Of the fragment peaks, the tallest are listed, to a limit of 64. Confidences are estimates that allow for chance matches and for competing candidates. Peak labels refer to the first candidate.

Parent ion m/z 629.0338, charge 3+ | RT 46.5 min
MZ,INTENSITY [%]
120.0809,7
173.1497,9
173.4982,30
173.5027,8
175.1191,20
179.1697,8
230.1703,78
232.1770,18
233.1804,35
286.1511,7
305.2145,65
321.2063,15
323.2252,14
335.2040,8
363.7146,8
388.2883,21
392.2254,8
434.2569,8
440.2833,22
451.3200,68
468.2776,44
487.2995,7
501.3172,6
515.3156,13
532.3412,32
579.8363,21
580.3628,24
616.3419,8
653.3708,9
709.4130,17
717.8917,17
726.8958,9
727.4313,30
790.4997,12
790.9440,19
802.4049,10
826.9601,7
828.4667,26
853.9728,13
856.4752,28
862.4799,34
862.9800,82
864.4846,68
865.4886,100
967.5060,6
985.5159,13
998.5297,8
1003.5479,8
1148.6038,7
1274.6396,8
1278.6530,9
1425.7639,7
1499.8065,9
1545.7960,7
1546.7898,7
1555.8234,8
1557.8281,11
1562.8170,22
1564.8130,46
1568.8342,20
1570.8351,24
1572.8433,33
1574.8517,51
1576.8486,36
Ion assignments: 451.3200 y1+ | 580.3628 y2+ | 727.4313 y3+ | 856.4752 y4+ | 985.5159 y5+ | 709.4130 y6++ | 468.2776 b1+ | 515.3156 b3++ | 579.8363 b4++ | 653.3708 b5++ | 717.8917 b6++ | 967.5060 y5-H2O+ | 440.2833 a1+ | 120.0809 imm F | 305.2145 tag ion
Call: [TMTpro]-YK[TMTpro]EEFEK[TMTpro] (high)
PTMs: a TMTpro tag on the N-terminus, a TMTpro tag on K2 and a TMTpro tag on K7; Monoisotopic mass: 1884.0815 Da; Matched intensity: 27%; Backbone bonds with an ion: 6 of 6; Source protein: LIM and SH3 domain protein 1 (Lasp1, Q99MZ8); Protein positions: 86-92; Stretches of unproven order: none

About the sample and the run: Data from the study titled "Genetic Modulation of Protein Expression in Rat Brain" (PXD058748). Species of origin: Rattus norvegicus. Conditions of this sample: material: whole brain. Protease for the digest: trypsin. Fragmentation by HCD; spectra measured on Orbitrap Fusion.